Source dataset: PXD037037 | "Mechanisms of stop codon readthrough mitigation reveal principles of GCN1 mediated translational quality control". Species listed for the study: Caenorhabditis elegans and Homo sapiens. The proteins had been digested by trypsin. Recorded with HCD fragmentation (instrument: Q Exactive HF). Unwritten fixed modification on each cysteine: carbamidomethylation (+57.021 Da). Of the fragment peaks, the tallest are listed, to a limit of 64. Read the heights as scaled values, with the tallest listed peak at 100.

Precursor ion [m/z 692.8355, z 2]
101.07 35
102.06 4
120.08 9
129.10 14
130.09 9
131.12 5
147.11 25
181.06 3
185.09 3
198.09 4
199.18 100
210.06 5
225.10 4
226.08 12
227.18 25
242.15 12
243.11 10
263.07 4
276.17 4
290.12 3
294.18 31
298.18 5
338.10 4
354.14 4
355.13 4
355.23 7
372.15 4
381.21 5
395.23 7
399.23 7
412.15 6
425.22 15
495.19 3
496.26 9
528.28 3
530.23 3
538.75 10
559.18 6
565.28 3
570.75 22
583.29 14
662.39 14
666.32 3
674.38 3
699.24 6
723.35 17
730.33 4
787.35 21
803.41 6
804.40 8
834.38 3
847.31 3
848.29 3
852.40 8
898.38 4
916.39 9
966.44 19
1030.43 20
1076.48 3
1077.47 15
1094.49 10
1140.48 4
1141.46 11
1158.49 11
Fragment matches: y1 +K 147.11; y2 +F 294.18; y3 +M 425.22; y4 +A 496.26; y5 +S 583.29; y6 +M(+15.99) 730.33; y7 +G 787.35; y8 +E 916.39; y9 +N 1030.43; y10 +Q 1158.49; b2 +II 227.18; b3 +Q 355.23; y1-H2O 129.10; y1-NH3 130.09; y2-H2O 276.17; y5-H2O 565.28; y7-CH4SO 723.35; y8-H2O 898.38; y9-CH4SO 966.44; y10-CH4SO 1094.49; y10-H2O 1140.48; y10-NH3 1141.46; y10-H2O 2+ 570.75; a2 199.18; internal-IQ 242.15; internal-QN 243.11; internal-SAM 290.12; internal-QNE-H2O 354.14; internal-QNE 372.15; imm. Q 101.07; imm. E 102.06; imm. F 120.08
Shortlist:
* IIQNEGM(+15.99)SAMFK (confidence 99%)
Mods: oxidation on M7
Molecular formula: C59H97N15O19S2
Precursor error: +2.7 ppm
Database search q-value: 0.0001
From protein: ADP/ATP translocase (ant-1.1, O45865)
Taxon: Caenorhabditis elegans
Measured neutral mass: 1383.656 Da